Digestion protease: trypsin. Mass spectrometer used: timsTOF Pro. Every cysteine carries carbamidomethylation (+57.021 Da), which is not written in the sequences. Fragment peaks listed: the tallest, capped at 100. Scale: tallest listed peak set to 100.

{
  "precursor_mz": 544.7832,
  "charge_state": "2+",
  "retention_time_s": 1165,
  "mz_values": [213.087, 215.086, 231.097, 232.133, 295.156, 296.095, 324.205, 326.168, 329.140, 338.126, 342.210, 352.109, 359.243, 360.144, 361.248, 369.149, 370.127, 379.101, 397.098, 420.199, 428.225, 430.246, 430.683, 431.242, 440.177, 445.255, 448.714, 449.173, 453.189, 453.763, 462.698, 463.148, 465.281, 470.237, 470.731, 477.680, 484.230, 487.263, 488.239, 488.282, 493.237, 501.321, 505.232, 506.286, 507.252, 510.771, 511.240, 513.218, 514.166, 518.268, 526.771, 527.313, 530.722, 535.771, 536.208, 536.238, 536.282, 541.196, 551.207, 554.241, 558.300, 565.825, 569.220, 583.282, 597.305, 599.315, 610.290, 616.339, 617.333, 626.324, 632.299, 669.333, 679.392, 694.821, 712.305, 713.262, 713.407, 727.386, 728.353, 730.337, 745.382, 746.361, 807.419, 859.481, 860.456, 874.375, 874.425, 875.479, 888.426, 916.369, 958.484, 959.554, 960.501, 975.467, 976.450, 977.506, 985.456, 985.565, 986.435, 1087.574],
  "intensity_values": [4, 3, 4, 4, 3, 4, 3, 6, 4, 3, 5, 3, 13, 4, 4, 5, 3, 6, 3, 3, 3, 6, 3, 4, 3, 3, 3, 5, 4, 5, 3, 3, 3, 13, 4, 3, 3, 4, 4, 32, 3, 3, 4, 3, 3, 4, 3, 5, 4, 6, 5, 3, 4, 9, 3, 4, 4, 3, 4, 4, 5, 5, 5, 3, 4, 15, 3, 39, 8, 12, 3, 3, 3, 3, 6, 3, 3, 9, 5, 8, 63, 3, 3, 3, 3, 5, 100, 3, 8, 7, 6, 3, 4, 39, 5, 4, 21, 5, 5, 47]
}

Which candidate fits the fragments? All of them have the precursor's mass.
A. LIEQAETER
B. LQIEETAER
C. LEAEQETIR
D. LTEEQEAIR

Option D. Matched b and y fragment ions: 2 for A, 2 for B, 2 for C and 7 for D.

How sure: 99%
Peak labels: 213.087: internal-TE-H2O; 231.097: internal-TE; 326.168: b(3)-H2O; 342.210: y(3)-NH3; 359.243: y(3); 488.239: y(8) 2+; 488.282: y(4); 535.771: prec-H2O 2+; 599.315: y(5)-NH3; 616.339: y(5); 728.353: y(6)-NH3; 745.382: y(6); 874.425: y(7); 975.467: y(8)